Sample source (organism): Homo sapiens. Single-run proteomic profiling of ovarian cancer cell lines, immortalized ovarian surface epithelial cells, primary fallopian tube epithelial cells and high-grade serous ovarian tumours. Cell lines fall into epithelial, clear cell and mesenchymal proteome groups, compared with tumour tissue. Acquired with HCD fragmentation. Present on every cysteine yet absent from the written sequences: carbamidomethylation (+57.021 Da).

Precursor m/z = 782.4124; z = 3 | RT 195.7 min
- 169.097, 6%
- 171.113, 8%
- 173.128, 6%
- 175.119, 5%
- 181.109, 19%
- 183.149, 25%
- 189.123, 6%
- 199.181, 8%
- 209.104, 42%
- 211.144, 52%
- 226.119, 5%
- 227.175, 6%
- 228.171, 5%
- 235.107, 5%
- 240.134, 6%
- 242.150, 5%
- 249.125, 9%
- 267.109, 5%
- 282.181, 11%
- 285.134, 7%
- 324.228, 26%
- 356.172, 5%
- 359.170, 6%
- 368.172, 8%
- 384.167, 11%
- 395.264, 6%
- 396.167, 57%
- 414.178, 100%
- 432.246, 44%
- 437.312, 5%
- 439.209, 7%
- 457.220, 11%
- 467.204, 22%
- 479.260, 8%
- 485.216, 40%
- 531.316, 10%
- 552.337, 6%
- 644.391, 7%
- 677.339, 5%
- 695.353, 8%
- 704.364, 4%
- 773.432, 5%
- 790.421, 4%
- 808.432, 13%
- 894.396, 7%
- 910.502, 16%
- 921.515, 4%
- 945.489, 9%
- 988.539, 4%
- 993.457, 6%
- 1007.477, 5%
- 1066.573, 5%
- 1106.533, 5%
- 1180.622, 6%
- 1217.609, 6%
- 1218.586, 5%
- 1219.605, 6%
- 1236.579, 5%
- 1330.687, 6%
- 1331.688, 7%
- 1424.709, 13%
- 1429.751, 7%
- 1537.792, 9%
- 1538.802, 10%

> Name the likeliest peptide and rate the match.
EFHAPLIIDENGVHELVKN(deam)GI
Probability: 99%
Next best: nothing close

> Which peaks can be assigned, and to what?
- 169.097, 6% [internal AP]
- 171.113, 8% [y2-H2O]
- 173.128, 6% [?]
- 175.119, 5% [?]
- 181.109, 19% [internal HA-CO]
- 183.149, 25% [internal PL-CO]
- 189.123, 6% [y2]
- 199.181, 8% [internal LI-CO]
- 209.104, 42% [internal HA]
- 211.144, 52% [internal PL]
- 226.119, 5% [?]
- 227.175, 6% [internal LI]
- 228.171, 5% [internal VK]
- 235.107, 5% [?]
- 240.134, 6% [?]
- 242.150, 5% [?]
- 249.125, 9% [a2]
- 267.109, 5% [internal HE]
- 282.181, 11% [internal APL]
- 285.134, 7% [internal FH]
- 324.228, 26% [internal PLI]
- 356.172, 5% [internal FHA]
- 359.170, 6% [?]
- 368.172, 8% [?]
- 384.167, 11% [?]
- 395.264, 6% [internal APLI]
- 396.167, 57% [b3-H2O]
- 414.178, 100% [b3]
- 432.246, 44% [y4]
- 437.312, 5% [internal PLII]
- 439.209, 7% [?]
- 457.220, 11% [a4]
- 467.204, 22% [b4-H2O]
- 479.260, 8% [internal VHEL]
- 485.216, 40% [b4]
- 531.316, 10% [y5]
- 552.337, 6% [internal PLIID]
- 644.391, 7% [y6]
- 677.339, 5% [b6-H2O]
- 695.353, 8% [b6]
- 704.364, 4% [?]
- 773.432, 5% [y7]
- 790.421, 4% [b7-H2O]
- 808.432, 13% [b7]
- 894.396, 7% [?]
- 910.502, 16% [y8]
- 921.515, 4% [b8]
- 945.489, 9% [?]
- 988.539, 4% [?]
- 993.457, 6% [?]
- 1007.477, 5% [?]
- 1066.573, 5% [y10]
- 1106.533, 5% [?]
- 1180.622, 6% [y11]
- 1217.609, 6% [?]
- 1218.586, 5% [?]
- 1219.605, 6% [?]
- 1236.579, 5% [?]
- 1330.687, 6% [?]
- 1331.688, 7% [?]
- 1424.709, 13% [y13]
- 1429.751, 7% [?]
- 1537.792, 9% [y14]
- 1538.802, 10% [y14 M+1]

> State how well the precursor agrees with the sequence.
Error +3.9 ppm vs. calculated m/z 782.4094.

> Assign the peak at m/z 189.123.
The ion at m/z 189.123 is y2, corresponding to the last 2 residues (GI), charge 1+.

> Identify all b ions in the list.
b3, b4, b6, b7 and b8.

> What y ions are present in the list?
y2, y4, y5, y6, y7, y8, y10, y11, y13 and y14.